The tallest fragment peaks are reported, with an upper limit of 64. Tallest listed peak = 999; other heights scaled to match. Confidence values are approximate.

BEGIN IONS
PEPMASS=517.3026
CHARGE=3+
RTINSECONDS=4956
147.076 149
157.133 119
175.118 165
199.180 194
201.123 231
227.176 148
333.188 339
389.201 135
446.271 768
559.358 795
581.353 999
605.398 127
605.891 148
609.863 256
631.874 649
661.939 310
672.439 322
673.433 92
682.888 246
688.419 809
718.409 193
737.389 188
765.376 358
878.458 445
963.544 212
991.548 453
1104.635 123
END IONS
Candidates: {"GKFLLM[Oxidation]LQSVK[GG]R": 0.80, "GKFLLLM[Oxidation]QSVK[GG]R": 0.10}
The order of two neighbouring residues is in doubt.
Peaks accounted for (best match): y(1)+ 175.12, b(3)+ 333.19, b(4)+ 446.27, b(5)+ 559.36, y(10)++ 682.89, y(7)+ 991.55, y(8)+ 1104.64

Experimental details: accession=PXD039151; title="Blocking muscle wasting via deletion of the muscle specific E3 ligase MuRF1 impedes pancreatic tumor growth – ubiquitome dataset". Derived from Mus musculus. Sample conditions: material: tibialis anterior muscle (pooled); extract: diGly (K-ε-GG) ubiquitin remnant peptide enrichment. Enzyme used for proteolysis: trypsin. Fragment spectra were generated by HCD and measured on Orbitrap Fusion Lumos.